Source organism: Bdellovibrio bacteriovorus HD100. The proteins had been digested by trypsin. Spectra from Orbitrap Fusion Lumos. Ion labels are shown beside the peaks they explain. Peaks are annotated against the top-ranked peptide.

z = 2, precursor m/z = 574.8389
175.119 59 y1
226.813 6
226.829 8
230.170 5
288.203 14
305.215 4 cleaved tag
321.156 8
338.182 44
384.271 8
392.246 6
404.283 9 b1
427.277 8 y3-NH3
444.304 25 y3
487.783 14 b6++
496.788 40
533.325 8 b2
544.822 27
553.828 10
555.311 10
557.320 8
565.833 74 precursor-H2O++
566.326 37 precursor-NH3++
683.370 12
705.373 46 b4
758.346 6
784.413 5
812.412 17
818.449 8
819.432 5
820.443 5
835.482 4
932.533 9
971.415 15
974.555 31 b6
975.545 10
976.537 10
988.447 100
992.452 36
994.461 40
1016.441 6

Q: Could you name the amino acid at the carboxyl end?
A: Arginine [R].

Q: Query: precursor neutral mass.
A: (m/z − 1.00728) × 2 = 1147.663 Da.

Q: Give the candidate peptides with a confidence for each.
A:
* [+304.2071]-VEGDLRR - 0.90

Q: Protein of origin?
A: Small ribosomal subunit protein uS13 (rpsM, Q6MJ33), residues 66 to 72.

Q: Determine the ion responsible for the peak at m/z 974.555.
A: m/z 974.555 is due to b6, that is, the first 6 residues (VEGDLR), charge 1+.

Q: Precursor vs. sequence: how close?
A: The calculated m/z equals 574.8390; accordingly, the error equals -0.1 ppm.